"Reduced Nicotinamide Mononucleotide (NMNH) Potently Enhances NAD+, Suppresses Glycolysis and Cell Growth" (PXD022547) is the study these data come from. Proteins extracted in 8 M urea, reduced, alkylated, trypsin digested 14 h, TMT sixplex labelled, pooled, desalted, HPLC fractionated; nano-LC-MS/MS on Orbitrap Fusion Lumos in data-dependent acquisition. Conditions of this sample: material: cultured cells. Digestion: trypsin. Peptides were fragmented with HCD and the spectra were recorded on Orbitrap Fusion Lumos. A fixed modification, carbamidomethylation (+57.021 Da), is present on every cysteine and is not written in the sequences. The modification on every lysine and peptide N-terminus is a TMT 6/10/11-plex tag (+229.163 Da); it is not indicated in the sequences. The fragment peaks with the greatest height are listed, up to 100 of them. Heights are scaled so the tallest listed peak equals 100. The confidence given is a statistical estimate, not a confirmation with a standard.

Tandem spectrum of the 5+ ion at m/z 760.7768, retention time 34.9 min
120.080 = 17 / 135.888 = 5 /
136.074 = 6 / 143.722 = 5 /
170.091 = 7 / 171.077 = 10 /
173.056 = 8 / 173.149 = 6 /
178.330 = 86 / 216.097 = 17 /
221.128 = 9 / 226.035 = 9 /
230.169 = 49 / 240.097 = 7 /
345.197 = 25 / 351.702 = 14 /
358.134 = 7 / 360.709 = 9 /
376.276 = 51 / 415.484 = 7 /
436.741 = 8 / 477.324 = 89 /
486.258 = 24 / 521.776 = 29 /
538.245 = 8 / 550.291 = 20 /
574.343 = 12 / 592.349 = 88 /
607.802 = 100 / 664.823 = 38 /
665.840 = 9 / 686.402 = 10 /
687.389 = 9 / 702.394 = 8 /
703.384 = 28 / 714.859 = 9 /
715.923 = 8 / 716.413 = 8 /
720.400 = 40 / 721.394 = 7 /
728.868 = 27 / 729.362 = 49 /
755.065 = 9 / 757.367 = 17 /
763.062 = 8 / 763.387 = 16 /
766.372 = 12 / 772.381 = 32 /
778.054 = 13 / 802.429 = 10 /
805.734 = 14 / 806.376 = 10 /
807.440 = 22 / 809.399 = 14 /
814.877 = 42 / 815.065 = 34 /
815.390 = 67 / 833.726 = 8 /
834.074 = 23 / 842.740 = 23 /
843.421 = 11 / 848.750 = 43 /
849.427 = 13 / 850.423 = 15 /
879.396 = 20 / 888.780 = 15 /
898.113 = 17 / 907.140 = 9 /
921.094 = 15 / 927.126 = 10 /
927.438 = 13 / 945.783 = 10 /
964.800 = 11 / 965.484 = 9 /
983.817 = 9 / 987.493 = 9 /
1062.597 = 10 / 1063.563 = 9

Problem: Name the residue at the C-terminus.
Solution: Lysine, written K.

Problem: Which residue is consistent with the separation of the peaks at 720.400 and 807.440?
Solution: The spacing comes out at 87.040. That corresponds to serine (S), residue mass 87.032.

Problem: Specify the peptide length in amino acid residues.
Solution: Length: 30 residues.

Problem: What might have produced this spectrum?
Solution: DSRPSQAAGDNQGDEAKEQTFSGGTSQDTK (very strong)

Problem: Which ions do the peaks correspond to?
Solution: Imm-F at 120.080; int GD at 173.056; int SQ at 216.097; intact tag at 230.169; b1 at 345.197; y4-H2O²⁺ at 351.702; int DNQ at 358.134; y4²⁺ at 360.709; y1 at 376.276; y2 at 477.324; b7²⁺ at 486.258; b8²⁺ at 521.776; b9²⁺ at 550.291; y3-H2O at 574.343; y3 at 592.349; b10²⁺ at 607.802; b11²⁺ at 664.823; int AKEQ at 686.402; int EAKE at 687.389; y4-H2O at 702.394; y4-NH3 at 703.384; int KEQT at 716.413; y4 at 720.400; b17³⁺ at 729.362; b13²⁺ at 757.367; y17³⁺ at 763.062; b18³⁺ at 772.381; y5 at 807.440; b14²⁺ at 814.877; b19³⁺ at 815.065; b20³⁺ at 848.750; b15²⁺ at 879.396; b23³⁺ at 945.783; b24³⁺ at 964.800

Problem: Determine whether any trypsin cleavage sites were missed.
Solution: Missed cleavage count: 1; located after K17.

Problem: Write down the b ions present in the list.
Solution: b1, b7, b8, b9, b10, b11, b13, b14, b15, b17, b18, b19, b20, b23 and b24.